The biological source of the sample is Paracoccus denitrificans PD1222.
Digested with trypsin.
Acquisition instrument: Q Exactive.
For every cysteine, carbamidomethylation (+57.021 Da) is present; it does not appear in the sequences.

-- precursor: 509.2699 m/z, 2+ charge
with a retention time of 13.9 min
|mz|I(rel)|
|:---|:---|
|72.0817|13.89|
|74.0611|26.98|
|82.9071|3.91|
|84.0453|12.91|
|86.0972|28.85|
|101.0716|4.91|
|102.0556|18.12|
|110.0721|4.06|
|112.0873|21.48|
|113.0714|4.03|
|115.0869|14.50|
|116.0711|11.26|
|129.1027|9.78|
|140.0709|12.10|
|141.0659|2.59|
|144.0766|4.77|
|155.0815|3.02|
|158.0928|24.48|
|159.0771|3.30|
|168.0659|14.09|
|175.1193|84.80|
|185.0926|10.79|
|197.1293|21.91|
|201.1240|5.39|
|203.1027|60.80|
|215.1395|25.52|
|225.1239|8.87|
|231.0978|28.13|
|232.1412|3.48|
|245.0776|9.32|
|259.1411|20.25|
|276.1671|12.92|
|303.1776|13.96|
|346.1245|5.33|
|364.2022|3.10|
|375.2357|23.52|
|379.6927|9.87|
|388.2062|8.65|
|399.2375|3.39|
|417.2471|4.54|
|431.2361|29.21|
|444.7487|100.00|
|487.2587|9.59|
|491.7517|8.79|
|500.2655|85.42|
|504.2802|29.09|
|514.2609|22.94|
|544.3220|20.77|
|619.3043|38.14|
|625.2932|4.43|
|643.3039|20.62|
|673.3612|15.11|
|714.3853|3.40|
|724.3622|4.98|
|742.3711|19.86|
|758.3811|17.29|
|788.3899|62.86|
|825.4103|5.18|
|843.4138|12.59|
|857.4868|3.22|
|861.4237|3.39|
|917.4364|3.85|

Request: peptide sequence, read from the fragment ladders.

Neutral mass 1016.525 Da (precursor m/z 509.2699, 2+).

Stepping through the y ions from the C-terminus, beginning from water plus a proton (19.018):
y1 175.1193: +156.1015 = R
y2 276.1671: +101.0478 = T
y3 375.2357: +99.0686 = V
y4 504.2802: +129.0445 = E
y5 619.3043: +115.0241 = D
MH+ minus the last y ion: 398.23 = a stretch that the mass alone does not identify

Reading the b ions from the N-terminus, with a proton (1.007) as the start:
b? 399.2375: +398.2302 = a stretch that the mass alone does not identify
b? 514.2609: +115.0234 = D
b? 643.3039: +129.0430 = E
b? 742.3711: +99.0672 = V
b? 843.4138: +101.0427 = T
What is left from the last b ion to MH+ less water: 156.11 = R

From these steps alone: <gap 398.2302>DEVTR.

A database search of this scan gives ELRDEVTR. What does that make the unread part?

ELR accounts for the 398.2302 gap (calc. 398.228).
Calculated mass 1016.525 Da; observed 1016.525 Da.

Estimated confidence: almost certain
Peak labels: 72.0817: imm V, 74.0611: imm T, 84.0453: imm E-H2O, 86.0972: imm L/I, 102.0556: a1+, 112.0873: imm R-NH3, 158.0928: y1-NH3+, 175.1193: y1+, 201.1240: internal-VT, 215.1395: a2+, 225.1239: b2-H2O+, 245.0776: internal-DE, 259.1411: y2-NH3+, 276.1671: y2+, 375.2357: y3+, 379.6927: y6-NH3++, 388.2062: y6++, 399.2375: b3+, 444.7487: y7++, 500.2655: prec-H2O++, 504.2802: y4+, 514.2609: b4+, 619.3043: y5+, 625.2932: b5-H2O+, 643.3039: b5+, 724.3622: b6-H2O+, 742.3711: b6+, 758.3811: y6-NH3+, 825.4103: b7-H2O+, 843.4138: b7+
Further peaks fit a co-eluting peptide: TEDEIQAGR, charge 2, m/z 509.74; its peaks: 231.0978: b2+, 232.1412: y2+, 303.1776: y3+, 346.1245: b3+, 431.2361: y4+, 544.3220: y5+, 673.3612: y6+, 788.3899: y7+, 917.4364: y8+